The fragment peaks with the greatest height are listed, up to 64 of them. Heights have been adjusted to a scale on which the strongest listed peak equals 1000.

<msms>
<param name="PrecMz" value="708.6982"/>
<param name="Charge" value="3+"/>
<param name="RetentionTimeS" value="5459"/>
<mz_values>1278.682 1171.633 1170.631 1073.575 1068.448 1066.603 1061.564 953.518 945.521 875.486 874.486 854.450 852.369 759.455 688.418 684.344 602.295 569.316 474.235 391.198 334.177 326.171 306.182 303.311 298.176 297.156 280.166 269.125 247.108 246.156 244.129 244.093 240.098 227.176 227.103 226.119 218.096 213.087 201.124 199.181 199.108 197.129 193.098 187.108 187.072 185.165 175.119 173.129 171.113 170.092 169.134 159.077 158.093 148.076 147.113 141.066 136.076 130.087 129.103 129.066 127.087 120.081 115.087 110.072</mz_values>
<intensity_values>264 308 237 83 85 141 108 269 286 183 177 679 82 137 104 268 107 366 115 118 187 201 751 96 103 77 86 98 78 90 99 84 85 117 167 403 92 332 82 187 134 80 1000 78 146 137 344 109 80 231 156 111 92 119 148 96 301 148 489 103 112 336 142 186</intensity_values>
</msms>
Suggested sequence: [Carbamidomethyl]-YLGTQPEPDIVGLDSGHIR
Confidence: 0.70
Measured neutral mass: 2123.073 Da
Peak identities:
| m/z | ion |
|---|---|
| 175.119 | y1 |
| 569.316 | y5 |
| 684.344 | y6 |
| 854.450 | y8 |
| 953.518 | y9 |
| 1066.603 | y10 |
| 1278.682 | y12 |
| 334.177 | b2 |
| 391.198 | b3 |
| 158.093 | y1-NH3 |
| 474.235 | b4-H2O |
| 602.295 | b5-H2O |
| 193.098 | a1 |
| 306.182 | a2 |
| 141.066 | int(GT-H2O) |
| 159.077 | int(GT) |
| 171.113 | int(LG) |
| 199.108 | int(PE-CO) |
| 213.087 | int(PD) |
| 226.119 | int(QP) |
| 227.103 | int(PE) |
| 326.171 | int(PDI) |
| 110.072 | H immonium |
| 136.076 | Y immonium |

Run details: Sample organism: Mus musculus. Conditions of this sample: strain: C57BL/6J; material: isolated lung alveolar type 2 cells; genotype: wild type (WT/CreERT). Proteins were proteolysed with trypsin. Mass spectrometer: Q Exactive HF. Fragmentation method: HCD.